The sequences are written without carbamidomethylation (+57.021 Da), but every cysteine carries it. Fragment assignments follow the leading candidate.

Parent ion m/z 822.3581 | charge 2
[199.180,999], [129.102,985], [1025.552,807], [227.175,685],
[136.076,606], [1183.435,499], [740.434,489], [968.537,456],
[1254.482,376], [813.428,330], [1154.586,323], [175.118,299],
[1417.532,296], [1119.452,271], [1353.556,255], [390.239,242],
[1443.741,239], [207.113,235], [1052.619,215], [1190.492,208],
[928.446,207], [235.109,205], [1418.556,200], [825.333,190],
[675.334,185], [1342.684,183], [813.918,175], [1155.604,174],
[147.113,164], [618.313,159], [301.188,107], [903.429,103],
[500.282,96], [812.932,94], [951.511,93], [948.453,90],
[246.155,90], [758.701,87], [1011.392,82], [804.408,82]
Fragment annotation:
129.10: y1-H2O
136.08: Imm-Y
147.11: y1
199.18: a2
227.18: b2
301.19: y3-CH4SO
390.24: b3
500.28: b5-H2O
825.33: y7
1011.39: y9
1183.44: y11
1254.48: y12
1417.53: y13
Possible sequences:
1. IIYAGDDATDEDAM[+15.9949]K	probable, 90%
PTMs: oxidation on M14 | Precursor error: -1.0 ppm | Backbone bonds with an ion: 6 of 14 | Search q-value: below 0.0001 | Measured neutral mass: 1642.702 Da | Stretches of unproven order: G5-D6, D7-A8, T9-M14

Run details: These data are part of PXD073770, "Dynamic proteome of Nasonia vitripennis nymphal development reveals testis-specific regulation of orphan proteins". The analysed material came from Nasonia vitripennis. Digestion enzyme: trypsin. Tandem mass spectra were obtained on Q Exactive HF.